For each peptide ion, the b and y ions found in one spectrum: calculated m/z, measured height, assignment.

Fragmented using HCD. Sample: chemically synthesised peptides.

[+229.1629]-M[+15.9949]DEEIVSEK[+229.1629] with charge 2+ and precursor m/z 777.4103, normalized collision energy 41
{376.276, 82} [y1],{377.206, 5} [b1],{492.233, 5} [b2],{505.318, 35} [y2],{592.350, 100} [y3],{621.275, 3} [b3],{691.419, 56} [y4],{750.318, 13} [b4]
{804.503, 23} [y5],{863.402, 3} [b5],{933.545, 11} [y6],{1062.588, 15} [y7],{1177.615, 14} [y8]

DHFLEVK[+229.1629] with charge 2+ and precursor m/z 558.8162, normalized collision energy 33
{253.093, 100} [b2],{376.276, 30} [y1],{400.162, 51} [b3],{475.344, 30} [y2],{501.303, 5} [y6 2+],{513.246, 6} [b4],{604.387, 38} [y3],{642.288, 6} [b5]
{717.471, 44} [y4],{741.357, 2} [b6],{864.539, 33} [y5]

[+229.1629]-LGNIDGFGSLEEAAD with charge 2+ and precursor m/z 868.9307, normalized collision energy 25
{134.045, 10} [y1],{205.082, 20} [y2],{276.119, 17} [y3],{343.254, 14} [b1],{627.403, 33} [b4],{742.430, 46} [b5],{799.451, 30} [b6],{946.520, 100} [b7]
{1003.541, 44} [b8],{1090.573, 65} [b9],{1203.657, 57} [b10],{1332.700, 33} [b11],{1461.742, 17} [b12]

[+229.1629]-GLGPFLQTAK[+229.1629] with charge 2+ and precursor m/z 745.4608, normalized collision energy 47
{287.192, 100} [b1],{376.276, 45} [y1],{400.276, 49} [b2],{447.313, 24} [y2],{457.297, 55} [b3],{548.361, 23} [y3],{554.350, 6} [b4],{676.419, 13} [y4]
{701.418, 34} [b5],{789.503, 7} [y5],{814.502, 12} [b6],{942.561, 10} [b7],{1033.624, 2} [y7],{1043.609, 2} [b8],{1090.646, 4} [y8]

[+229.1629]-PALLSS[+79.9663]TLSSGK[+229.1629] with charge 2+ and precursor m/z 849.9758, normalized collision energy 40
{327.223, 8} [b1],{376.276, 75} [y1],{398.260, 100} [b2],{433.297, 29} [y2],{511.344, 97} [b3],{520.329, 19} [y3],{607.361, 27} [y4],{624.428, 45} [b4]
{711.460, 12} [b5],{720.445, 10} [y5],{821.493, 29} [y6]